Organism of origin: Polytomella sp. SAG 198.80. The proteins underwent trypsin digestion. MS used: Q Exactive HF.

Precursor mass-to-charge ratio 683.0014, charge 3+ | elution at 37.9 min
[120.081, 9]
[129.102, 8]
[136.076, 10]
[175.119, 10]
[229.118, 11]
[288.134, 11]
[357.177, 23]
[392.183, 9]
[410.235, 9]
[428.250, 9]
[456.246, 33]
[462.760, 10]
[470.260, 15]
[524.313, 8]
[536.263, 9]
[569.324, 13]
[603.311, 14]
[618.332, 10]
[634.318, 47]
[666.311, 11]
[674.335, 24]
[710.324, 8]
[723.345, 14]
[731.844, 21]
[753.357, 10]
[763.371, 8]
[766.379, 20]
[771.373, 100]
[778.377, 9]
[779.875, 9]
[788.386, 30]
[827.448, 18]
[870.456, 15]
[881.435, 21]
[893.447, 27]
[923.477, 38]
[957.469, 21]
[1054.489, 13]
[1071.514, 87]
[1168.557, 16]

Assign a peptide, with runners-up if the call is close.
SPTWIDYINSVHGNTAGSK
Estimated confidence: 0.99

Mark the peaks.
{"y7": 634.318, "y8": 771.373, "y9": 870.456, "y10": 957.469, "y11": 1071.514, "y11++": 536.263, "y13++": 674.335, "y14++": 731.844, "y15++": 788.386, "y16++": 881.435, "y1-H2O": 129.102, "y8-H2O": 753.357, "y11-NH3": 1054.489, "y14-NH3++": 723.345, "y15-NH3++": 779.875, "int(ID)": 229.118, "int(TW)": 288.134, "int(IDY)": 392.183, "Y immonium": 136.076}

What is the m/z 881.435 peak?
The m/z 881.435 peak is y16++, meaning the last 16 residues (WIDYINSVHGNTAGSK), charge 2+.

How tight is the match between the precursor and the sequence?
By calculation the m/z is 683.0008, which means an error of +0.8 ppm.